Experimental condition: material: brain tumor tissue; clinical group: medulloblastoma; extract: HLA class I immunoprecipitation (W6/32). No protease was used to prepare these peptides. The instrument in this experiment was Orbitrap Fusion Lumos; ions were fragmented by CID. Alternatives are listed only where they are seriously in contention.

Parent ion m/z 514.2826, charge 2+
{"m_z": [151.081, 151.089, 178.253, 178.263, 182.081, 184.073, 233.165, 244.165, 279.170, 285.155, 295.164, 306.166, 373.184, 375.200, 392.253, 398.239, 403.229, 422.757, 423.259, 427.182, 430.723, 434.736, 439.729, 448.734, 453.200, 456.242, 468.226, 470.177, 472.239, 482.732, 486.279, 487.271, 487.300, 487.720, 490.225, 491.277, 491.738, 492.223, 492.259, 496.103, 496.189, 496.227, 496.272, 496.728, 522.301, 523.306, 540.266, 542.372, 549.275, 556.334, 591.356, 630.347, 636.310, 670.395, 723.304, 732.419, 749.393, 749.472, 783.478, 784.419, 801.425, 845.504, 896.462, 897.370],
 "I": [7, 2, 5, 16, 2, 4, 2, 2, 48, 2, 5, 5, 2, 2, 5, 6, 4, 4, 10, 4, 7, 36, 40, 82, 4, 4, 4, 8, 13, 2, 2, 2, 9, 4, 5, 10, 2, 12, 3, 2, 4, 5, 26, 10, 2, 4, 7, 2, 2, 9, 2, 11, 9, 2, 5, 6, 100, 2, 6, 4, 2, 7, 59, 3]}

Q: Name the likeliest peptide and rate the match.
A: SRFTGSIFI - 0.99

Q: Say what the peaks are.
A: 279.170 is y2 +FI | 392.253 is y3 +I | 784.419 is y7 | 492.259 is b4 | 549.275 is b5 +G | 636.310 is b6 +S | 749.393 is b7 +I | 375.200 is b7++ | 896.462 is b8 +F | 448.734 is b8++ | 439.729 is b8-H2O++

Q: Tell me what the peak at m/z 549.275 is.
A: Identity of m/z 549.275: b5 - the first 5 residues (SRFTG), charge 1+.

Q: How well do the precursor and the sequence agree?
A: +0.8 ppm, based on a calculated m/z of 514.2822.